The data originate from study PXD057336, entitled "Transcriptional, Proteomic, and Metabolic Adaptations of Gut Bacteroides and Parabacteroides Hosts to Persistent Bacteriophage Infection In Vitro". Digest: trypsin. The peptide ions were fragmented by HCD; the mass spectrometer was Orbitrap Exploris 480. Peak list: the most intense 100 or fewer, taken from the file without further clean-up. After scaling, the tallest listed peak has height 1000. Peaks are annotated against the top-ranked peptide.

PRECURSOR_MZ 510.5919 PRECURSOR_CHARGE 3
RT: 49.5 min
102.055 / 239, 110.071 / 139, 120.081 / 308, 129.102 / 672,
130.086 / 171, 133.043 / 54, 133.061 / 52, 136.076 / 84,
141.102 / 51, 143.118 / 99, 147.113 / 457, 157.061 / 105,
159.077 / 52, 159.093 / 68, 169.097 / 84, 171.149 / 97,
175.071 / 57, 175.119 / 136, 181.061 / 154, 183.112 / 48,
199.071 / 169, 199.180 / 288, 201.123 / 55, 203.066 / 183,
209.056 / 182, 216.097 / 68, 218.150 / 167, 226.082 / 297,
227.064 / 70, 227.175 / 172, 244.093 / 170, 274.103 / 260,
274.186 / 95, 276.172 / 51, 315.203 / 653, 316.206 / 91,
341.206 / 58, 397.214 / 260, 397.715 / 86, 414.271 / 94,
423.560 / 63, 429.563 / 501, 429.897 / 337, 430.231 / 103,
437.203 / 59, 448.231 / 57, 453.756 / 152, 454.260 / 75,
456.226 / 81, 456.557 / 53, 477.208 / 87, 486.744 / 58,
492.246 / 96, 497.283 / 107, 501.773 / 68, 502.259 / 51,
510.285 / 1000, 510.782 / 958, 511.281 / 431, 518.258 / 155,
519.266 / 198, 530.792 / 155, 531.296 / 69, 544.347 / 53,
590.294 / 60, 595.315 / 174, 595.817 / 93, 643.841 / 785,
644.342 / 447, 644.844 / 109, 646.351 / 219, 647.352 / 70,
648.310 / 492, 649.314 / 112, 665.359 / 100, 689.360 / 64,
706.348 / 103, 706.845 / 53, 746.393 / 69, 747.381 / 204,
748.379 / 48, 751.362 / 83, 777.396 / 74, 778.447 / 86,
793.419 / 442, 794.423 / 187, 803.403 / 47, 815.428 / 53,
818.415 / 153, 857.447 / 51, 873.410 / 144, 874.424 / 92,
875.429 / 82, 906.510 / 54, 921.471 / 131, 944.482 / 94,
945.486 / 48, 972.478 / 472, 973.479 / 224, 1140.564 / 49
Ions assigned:
y1 +K 147.113
y2 +A 218.150
y3 +P 315.203
y4 +V 414.271
y9++ 530.792
y10++ +E 595.315
y10+++ 397.214
y11++ +P 643.841
y11+++ 429.563
b2 +EN 244.093
y1-H2O 129.102
y1-NH3 130.086
y2-NH3 201.123
b2-H2O 226.082
b2-NH3 227.064
a1 102.055
a2 216.097
Imm-F 120.081
y3 isotope 316.206
y11+++ isotope 429.897
y11+++ 2nd isotope 430.231
y9++ isotope 531.296
y10++ isotope 595.817
y11++ isotope 644.342
y11++ 2nd isotope 644.844
Candidates:
1. ENPEDREFVVPAK	high
Mods: none
Precursor error: +1.1 ppm
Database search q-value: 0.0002
Neutral mass: 1528.754 Da
Likely also present: SDAVEASWR/2 at m/z 510.74, with y1 175.119, b2 203.066, b3 274.103, y3 448.231, y4 519.266, y5 648.310, y6 747.381, y7 818.415